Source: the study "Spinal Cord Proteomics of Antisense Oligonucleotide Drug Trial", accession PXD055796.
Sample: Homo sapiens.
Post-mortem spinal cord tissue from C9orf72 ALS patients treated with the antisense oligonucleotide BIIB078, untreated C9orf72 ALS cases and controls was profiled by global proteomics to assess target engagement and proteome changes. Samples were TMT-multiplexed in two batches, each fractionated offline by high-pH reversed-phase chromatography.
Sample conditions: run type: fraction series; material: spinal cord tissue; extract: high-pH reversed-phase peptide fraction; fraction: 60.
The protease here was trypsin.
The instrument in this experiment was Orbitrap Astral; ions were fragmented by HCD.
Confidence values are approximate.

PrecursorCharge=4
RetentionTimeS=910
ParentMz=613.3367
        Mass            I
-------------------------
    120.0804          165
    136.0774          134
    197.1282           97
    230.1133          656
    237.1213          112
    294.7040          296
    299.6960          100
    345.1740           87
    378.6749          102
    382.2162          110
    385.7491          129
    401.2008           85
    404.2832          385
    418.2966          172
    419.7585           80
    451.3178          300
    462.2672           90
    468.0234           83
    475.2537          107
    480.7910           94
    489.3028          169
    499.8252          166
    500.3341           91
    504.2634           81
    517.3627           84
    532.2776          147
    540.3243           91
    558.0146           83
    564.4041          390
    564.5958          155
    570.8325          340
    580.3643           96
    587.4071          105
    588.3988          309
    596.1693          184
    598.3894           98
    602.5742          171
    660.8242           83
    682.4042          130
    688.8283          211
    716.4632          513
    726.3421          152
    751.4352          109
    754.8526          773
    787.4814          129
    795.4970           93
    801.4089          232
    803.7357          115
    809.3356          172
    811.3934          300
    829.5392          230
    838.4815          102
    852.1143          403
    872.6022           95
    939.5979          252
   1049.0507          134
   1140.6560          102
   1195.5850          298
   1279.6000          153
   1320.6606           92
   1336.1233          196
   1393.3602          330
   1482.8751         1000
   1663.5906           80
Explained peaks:
- 230.1133: y(2) +PN
- 660.8242: y(11)^2
- 726.3421: y(12)^2 +M
- 754.8526: y(13)^2 +G
- 811.3934: y(14)^2 +L
- 404.2832: b(1) +[TMTpro]-V
- 517.3627: b(2) +L
- 588.3988: b(3) +A
- 716.4632: b(4) +Q
- 829.5392: b(5) +L
- 382.2162: int. RPQ
Shortlist:
* [TMTpro]-VLAQLLGMVC[Carbamidomethyl]DVRPQVHPN (prob. 0.99)
Elemental formula: C101[13C]7H181N29[15N]2O29S2
Mass error: -3.3 ppm
Matched intensity: 28%
Backbone bonds with an ion: 9 of 18
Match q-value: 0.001
Source protein: V-type proton ATPase subunit G 2 (ATP6V1G2, O95670)
Location: 95-113
Protein's organism: Homo sapiens
Stretches of unproven order: V9-H17, P18-N19